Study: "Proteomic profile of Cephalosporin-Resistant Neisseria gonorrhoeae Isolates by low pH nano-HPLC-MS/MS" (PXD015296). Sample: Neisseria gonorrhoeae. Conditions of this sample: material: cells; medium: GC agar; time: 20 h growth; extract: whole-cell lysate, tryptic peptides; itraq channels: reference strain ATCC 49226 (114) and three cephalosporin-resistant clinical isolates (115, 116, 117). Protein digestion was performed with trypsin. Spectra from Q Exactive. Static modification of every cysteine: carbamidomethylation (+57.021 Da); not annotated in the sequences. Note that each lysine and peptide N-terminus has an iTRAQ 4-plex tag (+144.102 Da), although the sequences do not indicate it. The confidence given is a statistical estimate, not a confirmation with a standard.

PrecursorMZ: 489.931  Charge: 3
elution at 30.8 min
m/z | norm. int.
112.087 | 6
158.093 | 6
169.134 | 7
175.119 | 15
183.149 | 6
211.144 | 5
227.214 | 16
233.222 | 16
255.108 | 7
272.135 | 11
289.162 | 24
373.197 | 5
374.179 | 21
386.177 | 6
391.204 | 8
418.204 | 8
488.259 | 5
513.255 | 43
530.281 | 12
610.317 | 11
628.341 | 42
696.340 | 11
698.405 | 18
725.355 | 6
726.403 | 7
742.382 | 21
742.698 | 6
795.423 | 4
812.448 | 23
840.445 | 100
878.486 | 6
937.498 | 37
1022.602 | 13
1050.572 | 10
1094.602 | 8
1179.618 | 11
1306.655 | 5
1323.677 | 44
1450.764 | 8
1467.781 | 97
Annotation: y_1 = 175.119, y_2 = 289.162, y_3 = 418.204, y_5 = 628.341, y_6 = 742.382, y_9 = 1094.602, b_3 = 374.179, b_4 = 530.281, b_6 = 726.403, b_7 = 840.445, b_8 = 937.498, b_9 = 1050.572, b_10 = 1179.618, y_1-NH3 = 158.093, y_2-NH3 = 272.135, y_6-NH3 = 725.355, b_4-NH3 = 513.255, a_6 = 698.405, a_7 = 812.448, p = 1467.781, int(PL-CO) = 183.149, int(PL) = 211.144, immonium R-NH3 = 112.087
Suggested sequence: GGDRPVNPLENR
Est. probability: 99%
Modifications: only the fixed ones
Elemental formula: C58[13C]3H102N21[15N]O20
Theoretical neutral mass: 1466.7712 Da
Share of listed intensity explained: 75%
Cleavages seen: 8 of 11
Precursor neutral mass: 1466.771 Da
Order taken from the database: G1-D3, P5-V6